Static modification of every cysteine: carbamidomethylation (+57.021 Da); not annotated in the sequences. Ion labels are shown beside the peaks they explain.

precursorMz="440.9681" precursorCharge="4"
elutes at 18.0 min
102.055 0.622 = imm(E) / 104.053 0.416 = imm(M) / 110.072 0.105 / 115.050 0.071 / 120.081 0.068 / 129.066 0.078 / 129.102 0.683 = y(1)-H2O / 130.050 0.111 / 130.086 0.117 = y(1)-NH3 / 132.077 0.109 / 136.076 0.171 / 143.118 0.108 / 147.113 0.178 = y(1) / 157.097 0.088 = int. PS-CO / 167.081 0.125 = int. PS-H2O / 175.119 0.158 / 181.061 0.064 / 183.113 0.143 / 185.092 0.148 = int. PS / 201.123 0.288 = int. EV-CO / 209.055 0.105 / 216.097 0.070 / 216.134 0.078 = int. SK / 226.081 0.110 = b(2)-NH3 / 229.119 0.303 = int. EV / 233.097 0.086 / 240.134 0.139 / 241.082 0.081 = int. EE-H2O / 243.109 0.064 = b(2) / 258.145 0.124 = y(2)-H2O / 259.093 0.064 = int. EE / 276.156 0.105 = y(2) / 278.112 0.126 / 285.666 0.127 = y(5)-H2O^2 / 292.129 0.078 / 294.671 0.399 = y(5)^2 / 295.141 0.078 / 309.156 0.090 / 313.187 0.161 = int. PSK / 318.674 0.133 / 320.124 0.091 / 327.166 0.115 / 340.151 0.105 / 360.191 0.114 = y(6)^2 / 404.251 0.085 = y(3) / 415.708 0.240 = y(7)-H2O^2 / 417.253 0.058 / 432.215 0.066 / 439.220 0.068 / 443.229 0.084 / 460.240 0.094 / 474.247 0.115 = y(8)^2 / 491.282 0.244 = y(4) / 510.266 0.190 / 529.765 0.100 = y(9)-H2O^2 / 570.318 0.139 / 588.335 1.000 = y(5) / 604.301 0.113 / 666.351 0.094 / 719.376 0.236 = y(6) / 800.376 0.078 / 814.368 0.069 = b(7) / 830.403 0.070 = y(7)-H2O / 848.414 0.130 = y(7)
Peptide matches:
  NQKGQEEVEMPSKEK (confidence 0.99)
Mods: none; Theoretical neutral mass: 1759.8411 Da; Share of listed intensity explained: 66%; Backbone bonds with an ion: 9 of 14; Precursor neutral mass: 1759.843 Da; Order not shown by the fragments: N1-Q2, K3-E7

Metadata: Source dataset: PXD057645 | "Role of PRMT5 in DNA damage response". The sample was prepared from Homo sapiens. Sample conditions: treatment: untreated. Proteolysis was carried out with trypsin. Measured on Orbitrap Exploris 240 (HCD).